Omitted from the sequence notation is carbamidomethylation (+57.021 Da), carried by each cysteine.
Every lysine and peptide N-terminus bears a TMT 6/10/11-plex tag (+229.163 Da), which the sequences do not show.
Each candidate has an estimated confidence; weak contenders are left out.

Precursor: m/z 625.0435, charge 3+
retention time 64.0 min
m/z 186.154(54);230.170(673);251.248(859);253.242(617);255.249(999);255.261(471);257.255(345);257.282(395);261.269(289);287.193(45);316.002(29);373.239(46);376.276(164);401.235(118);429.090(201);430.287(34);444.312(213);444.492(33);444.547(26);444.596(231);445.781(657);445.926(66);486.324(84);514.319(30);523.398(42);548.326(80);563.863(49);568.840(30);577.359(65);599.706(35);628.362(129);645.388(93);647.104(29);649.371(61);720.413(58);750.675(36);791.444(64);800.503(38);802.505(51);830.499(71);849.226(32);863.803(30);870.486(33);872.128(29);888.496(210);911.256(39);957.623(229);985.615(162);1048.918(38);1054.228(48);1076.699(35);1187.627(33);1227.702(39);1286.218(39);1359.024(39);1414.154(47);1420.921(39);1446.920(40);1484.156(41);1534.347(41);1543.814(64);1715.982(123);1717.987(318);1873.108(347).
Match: GNLNKPAATGDK
Conf.: highly likely, 90%
PTMs: only the fixed ones
Error: +2.6 ppm
Protein: Prolactin regulatory element binding (A0A3Q2D196)
Position in protein: 129-140
Taxon: Cyprinodon variegatus
Precursor neutral mass: 1872.109 Da
Order taken from the database: G10-D11
Fragment matches: 376.276 y1; 548.326 y3; 649.371 y4; 720.413 y5; 791.444 y6; 888.496 y7; 287.193 b1; 401.235 b2; 514.319 b3; 628.362 b4; 985.615 b5; 577.359 b7^2+; 870.486 y7-H2O; 568.840 b7-NH3^2+; 373.239 a2; 486.324 a3; 957.623 a5; 1873.108 precursor; 230.170 intact tag

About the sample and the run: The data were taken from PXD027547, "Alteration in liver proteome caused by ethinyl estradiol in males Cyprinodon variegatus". Source organism: Cyprinodon variegatus. Liver proteins extracted in urea/thiourea/CHAPS by sonication, acetone precipitated, trypsin digested, TMT10-plex labelled, pooled, high-pH reversed-phase fractionated into 8 fractions; nanoLC (EASY-nLC) ESI-MS/MS on LTQ Orbitrap Elite. Sample details: run type: fraction series; material: liver; sex: male; TMT mix: 5 ethinyl estradiol 100 ng/L pools and 5 solvent control (DMSO) pools; time: 7 days exposure. Protein digestion was performed with trypsin. Instrument: LTQ Orbitrap Elite.